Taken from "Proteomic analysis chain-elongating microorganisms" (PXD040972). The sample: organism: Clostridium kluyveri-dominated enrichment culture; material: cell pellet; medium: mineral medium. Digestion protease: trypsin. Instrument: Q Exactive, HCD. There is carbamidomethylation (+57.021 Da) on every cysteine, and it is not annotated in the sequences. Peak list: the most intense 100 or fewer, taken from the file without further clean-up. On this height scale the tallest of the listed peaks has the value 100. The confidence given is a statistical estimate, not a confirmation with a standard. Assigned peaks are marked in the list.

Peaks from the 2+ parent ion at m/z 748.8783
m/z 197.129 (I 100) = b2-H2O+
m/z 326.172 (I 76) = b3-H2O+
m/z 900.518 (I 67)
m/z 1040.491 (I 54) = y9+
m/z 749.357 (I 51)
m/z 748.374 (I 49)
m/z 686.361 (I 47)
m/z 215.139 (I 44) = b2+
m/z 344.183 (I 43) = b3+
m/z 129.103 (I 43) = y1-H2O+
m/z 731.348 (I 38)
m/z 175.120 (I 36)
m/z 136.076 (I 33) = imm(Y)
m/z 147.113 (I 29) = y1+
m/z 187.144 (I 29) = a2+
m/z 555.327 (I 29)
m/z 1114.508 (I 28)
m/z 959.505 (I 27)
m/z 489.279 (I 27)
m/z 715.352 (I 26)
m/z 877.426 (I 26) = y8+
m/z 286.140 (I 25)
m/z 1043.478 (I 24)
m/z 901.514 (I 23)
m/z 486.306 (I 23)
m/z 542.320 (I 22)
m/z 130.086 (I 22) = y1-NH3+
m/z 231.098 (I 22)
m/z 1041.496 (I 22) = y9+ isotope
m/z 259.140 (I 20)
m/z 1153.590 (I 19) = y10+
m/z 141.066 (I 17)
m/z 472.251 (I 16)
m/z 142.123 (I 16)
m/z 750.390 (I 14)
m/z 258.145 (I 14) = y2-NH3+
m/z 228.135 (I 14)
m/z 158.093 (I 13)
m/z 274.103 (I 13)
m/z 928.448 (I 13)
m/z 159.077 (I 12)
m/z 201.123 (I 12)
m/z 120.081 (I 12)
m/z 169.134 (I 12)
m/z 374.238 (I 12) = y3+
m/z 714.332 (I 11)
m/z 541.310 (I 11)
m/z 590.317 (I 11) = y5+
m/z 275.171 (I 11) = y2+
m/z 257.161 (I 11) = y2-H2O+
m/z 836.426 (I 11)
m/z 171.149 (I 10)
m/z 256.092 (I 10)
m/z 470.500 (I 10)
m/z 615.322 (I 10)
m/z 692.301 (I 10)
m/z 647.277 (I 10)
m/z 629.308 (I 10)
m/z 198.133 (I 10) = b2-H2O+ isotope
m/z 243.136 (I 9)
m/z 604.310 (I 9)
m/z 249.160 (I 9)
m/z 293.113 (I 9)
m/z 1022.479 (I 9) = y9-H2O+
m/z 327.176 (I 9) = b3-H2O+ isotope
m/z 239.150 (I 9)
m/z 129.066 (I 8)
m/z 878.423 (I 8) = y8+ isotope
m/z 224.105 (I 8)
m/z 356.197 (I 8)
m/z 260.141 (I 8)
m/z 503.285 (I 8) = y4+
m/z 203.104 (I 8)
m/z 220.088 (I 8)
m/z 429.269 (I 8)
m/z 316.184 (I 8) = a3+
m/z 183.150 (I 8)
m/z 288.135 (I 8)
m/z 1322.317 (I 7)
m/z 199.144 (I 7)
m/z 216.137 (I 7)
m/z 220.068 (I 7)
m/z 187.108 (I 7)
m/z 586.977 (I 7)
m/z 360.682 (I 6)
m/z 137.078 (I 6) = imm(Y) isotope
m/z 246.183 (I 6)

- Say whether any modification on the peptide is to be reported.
  Reportable modification: yes; deamidation on Q10.

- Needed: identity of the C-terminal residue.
  It is lysine (K).

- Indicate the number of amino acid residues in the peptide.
  13 amino acid residues.

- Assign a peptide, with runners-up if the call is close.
  1. ITEIYEGTSQ[+0.9840]VQK (prob. 98%)

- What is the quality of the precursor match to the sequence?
  Error +1.0 ppm vs. calculated m/z 748.8776.

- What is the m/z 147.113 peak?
  The peak at m/z 147.113 comes from y1+, that is, the last residue (K), charge 1+.

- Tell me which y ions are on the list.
  y1, y2, y3, y4, y5, y8, y9 and y10.

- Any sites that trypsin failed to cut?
  None present.